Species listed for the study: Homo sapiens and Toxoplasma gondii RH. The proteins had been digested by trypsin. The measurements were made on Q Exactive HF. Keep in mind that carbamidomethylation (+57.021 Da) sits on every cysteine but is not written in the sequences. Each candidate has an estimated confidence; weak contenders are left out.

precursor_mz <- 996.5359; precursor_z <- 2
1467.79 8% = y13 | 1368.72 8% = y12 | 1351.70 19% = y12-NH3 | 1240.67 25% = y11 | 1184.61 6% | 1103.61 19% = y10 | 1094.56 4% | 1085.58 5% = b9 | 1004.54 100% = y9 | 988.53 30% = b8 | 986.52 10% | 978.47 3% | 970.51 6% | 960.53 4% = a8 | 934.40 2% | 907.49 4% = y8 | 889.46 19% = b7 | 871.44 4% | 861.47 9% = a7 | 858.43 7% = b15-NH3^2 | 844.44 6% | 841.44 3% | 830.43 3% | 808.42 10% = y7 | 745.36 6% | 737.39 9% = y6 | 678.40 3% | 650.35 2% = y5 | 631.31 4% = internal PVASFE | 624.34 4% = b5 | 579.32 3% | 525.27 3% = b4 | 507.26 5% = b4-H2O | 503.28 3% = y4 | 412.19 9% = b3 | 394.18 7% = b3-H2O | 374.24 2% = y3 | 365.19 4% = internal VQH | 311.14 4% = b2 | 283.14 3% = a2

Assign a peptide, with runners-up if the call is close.
FYTLVQHVPVASFENLK
Match probability: 0.99

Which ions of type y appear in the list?
y3, y4, y5, y6, y7, y8, y9, y10, y11, y12 and y13.

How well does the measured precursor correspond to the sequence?
The calculated m/z comes out at 996.5331, for an error of +2.8 ppm.